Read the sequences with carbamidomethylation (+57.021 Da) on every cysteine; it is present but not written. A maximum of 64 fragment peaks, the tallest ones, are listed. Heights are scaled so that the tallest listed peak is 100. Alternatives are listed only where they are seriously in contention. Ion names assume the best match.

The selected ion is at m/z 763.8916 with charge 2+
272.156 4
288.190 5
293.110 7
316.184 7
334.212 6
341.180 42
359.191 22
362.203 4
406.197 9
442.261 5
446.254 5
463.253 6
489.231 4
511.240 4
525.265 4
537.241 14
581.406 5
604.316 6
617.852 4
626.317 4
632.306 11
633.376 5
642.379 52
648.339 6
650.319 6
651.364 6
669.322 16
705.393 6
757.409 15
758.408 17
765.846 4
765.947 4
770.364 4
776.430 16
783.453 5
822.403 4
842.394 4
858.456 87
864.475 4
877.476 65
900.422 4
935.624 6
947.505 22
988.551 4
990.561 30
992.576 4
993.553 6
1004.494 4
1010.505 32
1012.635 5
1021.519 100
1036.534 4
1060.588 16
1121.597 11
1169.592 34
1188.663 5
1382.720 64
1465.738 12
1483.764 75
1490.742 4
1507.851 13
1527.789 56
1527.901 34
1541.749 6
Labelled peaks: 293.11: b(2), 406.20: b(3), 537.24: b(4), 617.85: y(10) 2+, 632.31: b(5)-H2O, 650.32: b(5), 705.39: y(5), 758.41: y(6)-H2O, 776.43: y(6), 822.40: b(7), 877.48: y(7), 990.56: y(8), 1036.53: b(8), 1121.60: y(9)
Possible identities:
* EYLMITAK(+86.04)TGWK (confidence 0.70)
* EYLMITAKTGWK(+86.04) (confidence 0.15)
Protein: Hydroxylysine kinase (Hykk, Q5U5V2); Species: Mus musculus; Measured neutral mass: 1525.769 Da

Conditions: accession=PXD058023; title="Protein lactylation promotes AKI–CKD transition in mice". The sample under study is from Mus musculus. Recorded for this sample: material: kidney. The peptides come from proteins digested with trypsin. Data acquired on timsTOF Pro. Fragments with a clear isotope pattern were recalculated as singly charged ions.